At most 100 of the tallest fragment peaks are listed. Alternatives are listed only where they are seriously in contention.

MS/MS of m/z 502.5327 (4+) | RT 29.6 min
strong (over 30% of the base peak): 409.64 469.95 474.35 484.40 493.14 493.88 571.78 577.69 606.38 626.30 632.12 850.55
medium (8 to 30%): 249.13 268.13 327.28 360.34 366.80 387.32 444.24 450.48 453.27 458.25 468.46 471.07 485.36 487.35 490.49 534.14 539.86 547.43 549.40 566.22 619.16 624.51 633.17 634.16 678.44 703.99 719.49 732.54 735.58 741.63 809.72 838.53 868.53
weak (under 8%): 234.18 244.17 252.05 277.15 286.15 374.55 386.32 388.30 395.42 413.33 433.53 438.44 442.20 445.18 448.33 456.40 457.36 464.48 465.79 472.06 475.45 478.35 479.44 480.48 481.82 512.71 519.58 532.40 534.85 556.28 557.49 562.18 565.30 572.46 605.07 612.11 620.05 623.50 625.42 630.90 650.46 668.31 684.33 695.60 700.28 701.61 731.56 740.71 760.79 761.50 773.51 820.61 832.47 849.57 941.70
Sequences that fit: {"IYIK[+8.0142]DENVHTNANVK[+8.0142]PK[+8.0142]": "99%"}
Formula: C70[13C]18H143N19[15N]6O27
Theoretical neutral mass: 2006.1011 Da
Matched intensity: 21%
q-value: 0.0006
Protein match: Pyruvate carboxylase (pycA, A0A0H3JRU9)
Protein positions: 1055-1071
Species: Staphylococcus aureus
Order taken from the database: D5-H9, T10-A12, V14-K17
Peak annotations:
y15+++	577.69
y16+++	632.12
b12+++	469.95
y13++	741.63
a2+	249.13
y8++	444.24
b12++	703.99
y14++	809.72
y4+	487.35
b2+	277.15

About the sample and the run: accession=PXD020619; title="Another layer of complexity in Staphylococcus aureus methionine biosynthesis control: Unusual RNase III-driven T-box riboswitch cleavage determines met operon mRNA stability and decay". Sampled organism(s): Staphylococcus aureus subsp. aureus str. Newman. The digesting enzyme was trypsin. Fragmentation by CID. The fragment scans are low resolution (about ±0.5 m/z).